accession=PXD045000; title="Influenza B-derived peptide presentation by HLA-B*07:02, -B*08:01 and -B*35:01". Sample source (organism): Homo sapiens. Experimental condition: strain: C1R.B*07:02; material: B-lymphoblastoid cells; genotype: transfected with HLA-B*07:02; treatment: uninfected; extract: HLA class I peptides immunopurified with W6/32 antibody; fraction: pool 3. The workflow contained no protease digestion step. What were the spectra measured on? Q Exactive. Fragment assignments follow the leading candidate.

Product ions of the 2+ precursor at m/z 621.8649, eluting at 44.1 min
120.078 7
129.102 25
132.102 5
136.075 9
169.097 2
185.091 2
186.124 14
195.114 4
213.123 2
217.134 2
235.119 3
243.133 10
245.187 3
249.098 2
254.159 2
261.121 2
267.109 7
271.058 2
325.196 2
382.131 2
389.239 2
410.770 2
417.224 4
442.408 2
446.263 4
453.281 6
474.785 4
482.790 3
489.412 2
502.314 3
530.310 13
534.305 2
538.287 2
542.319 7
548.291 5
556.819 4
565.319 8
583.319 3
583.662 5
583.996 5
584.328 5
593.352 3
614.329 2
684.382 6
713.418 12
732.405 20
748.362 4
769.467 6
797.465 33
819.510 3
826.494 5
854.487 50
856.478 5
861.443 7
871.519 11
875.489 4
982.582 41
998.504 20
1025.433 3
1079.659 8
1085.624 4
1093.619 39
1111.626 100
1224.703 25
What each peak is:
132.102,y1
389.239,y3
446.263,y4
713.418,y7
1079.659,y10
261.121,b2
417.224,b3
530.310,b4
684.382,b6
797.465,b7
854.487,b8
982.582,b9
1111.626,b10
243.133,y2-H2O
542.319,y5-NH3
482.790,b9-H2O^2+
1093.619,b10-H2O
502.314,a4
769.467,a7
826.494,a8
186.124,int(GK)
254.159,int(PR)
453.281,int(PGLGK)
136.075,immonium Y
Suggested sequence: YPRIPGLGKEL
P(correct): 0.99
Modified residues: none
Theoretical neutral mass: 1241.7132 Da
Mass error: +1.6 ppm
Matched intensity: 63%
Bonds covered: 9 of 10
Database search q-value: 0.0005
Source protein: Caspase recruitment domain-containing protein 16 (CARD16, Q5EG05)
Residues: 179-189
Protein's organism: Homo sapiens
Residues whose order the peaks leave open: P5-G6